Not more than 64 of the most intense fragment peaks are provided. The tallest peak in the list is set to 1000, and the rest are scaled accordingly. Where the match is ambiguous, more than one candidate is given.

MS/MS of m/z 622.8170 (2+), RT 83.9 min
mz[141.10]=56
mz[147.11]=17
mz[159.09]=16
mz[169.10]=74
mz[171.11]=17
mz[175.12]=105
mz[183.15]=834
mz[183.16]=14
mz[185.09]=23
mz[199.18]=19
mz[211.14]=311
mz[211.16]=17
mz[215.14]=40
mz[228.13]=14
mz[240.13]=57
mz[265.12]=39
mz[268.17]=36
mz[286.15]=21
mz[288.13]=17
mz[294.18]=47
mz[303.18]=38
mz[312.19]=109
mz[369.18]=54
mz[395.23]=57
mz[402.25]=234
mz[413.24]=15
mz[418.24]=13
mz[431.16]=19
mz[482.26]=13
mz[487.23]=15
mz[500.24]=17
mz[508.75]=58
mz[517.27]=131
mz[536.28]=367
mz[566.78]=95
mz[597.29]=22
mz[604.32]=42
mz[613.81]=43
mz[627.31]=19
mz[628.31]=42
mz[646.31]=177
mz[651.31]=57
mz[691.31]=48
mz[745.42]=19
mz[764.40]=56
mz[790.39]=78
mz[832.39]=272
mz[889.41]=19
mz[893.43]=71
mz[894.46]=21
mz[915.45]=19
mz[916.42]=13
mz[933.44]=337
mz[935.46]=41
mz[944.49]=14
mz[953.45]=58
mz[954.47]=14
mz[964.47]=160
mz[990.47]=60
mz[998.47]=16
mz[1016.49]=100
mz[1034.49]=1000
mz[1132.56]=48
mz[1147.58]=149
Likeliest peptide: PITTWEDVQR
Certainty: high, 99%
Mods: none
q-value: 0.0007
Protein's organism: Bdellovibrio bacteriovorus
Measured neutral mass: 1243.619 Da
Fragment annotation: 159.09: Imm-W; 175.12: y1; 183.15: a2; 211.14: b2; 215.14: int(IT); 228.13: int(VQ); 286.15: y2-NH3; 288.13: int(TW); 294.18: b3-H2O; 303.18: y2; 312.19: b3; 395.23: b4-H2O; 402.25: y3; 413.24: b4; 431.16: int(WED); 500.24: y4-NH3; 517.27: y4; 613.81: prec-H2O²⁺; 628.31: y5-H2O; 646.31: y5; 832.39: y6; 933.44: y7; 1034.49: y8; 1147.58: y9

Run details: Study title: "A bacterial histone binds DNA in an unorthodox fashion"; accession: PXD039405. Sample conditions: organism: Bdellovibrio bacteriovorus; material: cells; extract: whole cell extract; method: Q Exactive, HCD, 120 min gradient. Enzymatic digestion was performed using trypsin. Which fragmentation method? HCD.